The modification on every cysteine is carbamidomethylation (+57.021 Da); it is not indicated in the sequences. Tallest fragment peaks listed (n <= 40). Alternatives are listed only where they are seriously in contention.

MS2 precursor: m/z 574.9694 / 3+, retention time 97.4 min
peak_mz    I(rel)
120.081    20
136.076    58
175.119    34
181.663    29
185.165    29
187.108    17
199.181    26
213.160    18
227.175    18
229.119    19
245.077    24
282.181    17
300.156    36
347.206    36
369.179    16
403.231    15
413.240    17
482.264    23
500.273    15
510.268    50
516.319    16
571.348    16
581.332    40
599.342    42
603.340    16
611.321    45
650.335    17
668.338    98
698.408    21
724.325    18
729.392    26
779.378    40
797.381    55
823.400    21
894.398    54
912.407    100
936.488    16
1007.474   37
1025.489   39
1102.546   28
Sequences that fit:
#1 VSLGELVIDEGTYTAR, 99%
Chemical formula: C75H123N19O27
Precursor error: +1.6 ppm
Share of listed intensity explained: 76%
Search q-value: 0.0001
Protein match: Transcriptional regulatory protein (Rv0818, O53830)
Residues whose order the peaks leave open: V1-S2, L3-L6, T14-A15
Fragment matches: 136.076 = immonium Y; 175.119 = y1; 185.165 = internal LV-CO; 187.108 = b2; 213.160 = internal LV; 229.119 = internal ID; 245.077 = internal DE; 282.181 = b3-H2O; 300.156 = internal LGE; 347.206 = y3; 413.240 = internal LGEL; 510.268 = y4; 571.348 = a6; 581.332 = b6-H2O; 599.342 = b6; 611.321 = y5; 650.335 = y6-H2O; 668.338 = y6; 698.408 = b7; 779.378 = y7-H2O; 797.381 = y7; 894.398 = y8-H2O; 912.407 = y8; 1007.474 = y9-H2O; 1025.489 = y9

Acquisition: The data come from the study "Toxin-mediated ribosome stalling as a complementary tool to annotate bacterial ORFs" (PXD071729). Sampled organism(s): Mycobacterium tuberculosis H37Rv. Proteins were cut into peptides with trypsin. Which instrument? Orbitrap Eclipse.